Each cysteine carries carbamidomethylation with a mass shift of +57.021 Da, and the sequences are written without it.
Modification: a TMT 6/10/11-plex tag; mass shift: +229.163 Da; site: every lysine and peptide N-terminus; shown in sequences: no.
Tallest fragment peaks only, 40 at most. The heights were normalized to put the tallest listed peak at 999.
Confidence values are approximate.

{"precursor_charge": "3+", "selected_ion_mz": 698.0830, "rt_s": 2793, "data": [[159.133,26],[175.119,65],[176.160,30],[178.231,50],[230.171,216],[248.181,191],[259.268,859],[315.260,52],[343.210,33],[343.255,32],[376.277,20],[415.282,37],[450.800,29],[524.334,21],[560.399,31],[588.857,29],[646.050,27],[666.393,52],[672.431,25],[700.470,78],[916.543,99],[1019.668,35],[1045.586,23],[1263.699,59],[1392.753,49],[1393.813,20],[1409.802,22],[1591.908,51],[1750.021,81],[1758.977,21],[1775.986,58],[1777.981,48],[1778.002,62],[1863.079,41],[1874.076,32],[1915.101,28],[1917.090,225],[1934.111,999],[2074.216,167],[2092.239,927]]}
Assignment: LKEAFESEKPAR
Estimated confidence: 90%
Calculated mass: 2091.2297 Da | Share of listed intensity explained: 34% | Bond coverage: 8 of 11 | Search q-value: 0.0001 | Species: Bacillus subtilis | Observed mass: 2091.227 Da | Residues the ladder does not order: K2-E3, S7-E8, P10-A11
Peak identities:
- y1, 175.12
- cleaved tag, 230.17
- a1, 315.26
- y3, 343.21
- b1, 343.26
- b3++, 415.28
- b4++, 450.80
- b5++, 524.33
- b6++, 588.86
- y4, 700.47
- y6, 916.54
- y7, 1045.59
- y9, 1263.70
- parent, 2092.24

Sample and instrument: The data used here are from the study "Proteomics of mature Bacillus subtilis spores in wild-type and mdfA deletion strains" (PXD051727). Taxon: Bacillus subtilis PY79. Conditions of this sample: strain: PY79; material: mature spores; extract: high pH reversed-phase peptide fraction; fraction: 5. The enzyme used for digestion was trypsin. The instrument in this experiment was Orbitrap Fusion.